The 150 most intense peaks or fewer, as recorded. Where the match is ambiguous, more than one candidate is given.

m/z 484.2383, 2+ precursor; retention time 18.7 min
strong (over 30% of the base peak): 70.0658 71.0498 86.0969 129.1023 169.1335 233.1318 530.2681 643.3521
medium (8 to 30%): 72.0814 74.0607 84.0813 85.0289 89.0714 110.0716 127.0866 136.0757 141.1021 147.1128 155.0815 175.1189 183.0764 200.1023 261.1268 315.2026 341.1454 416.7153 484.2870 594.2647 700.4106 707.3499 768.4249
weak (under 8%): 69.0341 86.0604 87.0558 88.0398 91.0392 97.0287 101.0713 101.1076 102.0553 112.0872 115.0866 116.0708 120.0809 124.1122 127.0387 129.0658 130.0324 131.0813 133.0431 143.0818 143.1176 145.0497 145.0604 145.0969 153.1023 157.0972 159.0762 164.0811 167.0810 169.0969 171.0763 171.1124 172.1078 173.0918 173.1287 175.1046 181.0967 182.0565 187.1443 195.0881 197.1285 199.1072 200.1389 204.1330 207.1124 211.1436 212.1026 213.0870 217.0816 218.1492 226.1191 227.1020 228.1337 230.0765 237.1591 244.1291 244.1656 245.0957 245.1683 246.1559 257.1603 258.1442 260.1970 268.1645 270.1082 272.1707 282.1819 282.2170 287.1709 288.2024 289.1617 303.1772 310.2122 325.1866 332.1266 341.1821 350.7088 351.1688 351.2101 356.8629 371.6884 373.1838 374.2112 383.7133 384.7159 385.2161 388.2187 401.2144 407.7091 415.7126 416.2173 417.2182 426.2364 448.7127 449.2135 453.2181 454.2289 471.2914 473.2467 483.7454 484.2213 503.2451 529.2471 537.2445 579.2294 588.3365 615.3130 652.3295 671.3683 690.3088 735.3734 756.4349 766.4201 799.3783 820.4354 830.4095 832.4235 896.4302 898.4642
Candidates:
* M(ox)ILGGSM(ox)AR: 0.99
Elemental formula: C38H70N12O13S2 | Bonds covered: 6 of 8 | Species: Canis lupus | Neutral mass: 966.462 Da
Peak labels: 86.0969: imm(L/I), 112.0872: imm(R-NH3), 175.1189: y1, 197.1285: b2-CH4SO, 228.1337: internal LGG, 233.1318: a2, 246.1559: y2, 261.1268: b2, 310.2122: b3-CH4SO, 374.2112: b3, 473.2467: y5-CH4SO, 530.2681: y6-CH4SO, 537.2445: y5, 594.2647: y6, 643.3521: y7-CH4SO, 707.3499: y7, 756.4349: y8-CH4SO, 820.4354: y8

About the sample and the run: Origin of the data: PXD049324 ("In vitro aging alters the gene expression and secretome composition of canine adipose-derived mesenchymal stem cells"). Sampled organism(s): Canis lupus familiaris. Protease: trypsin. What were the spectra measured on? Q Exactive Plus.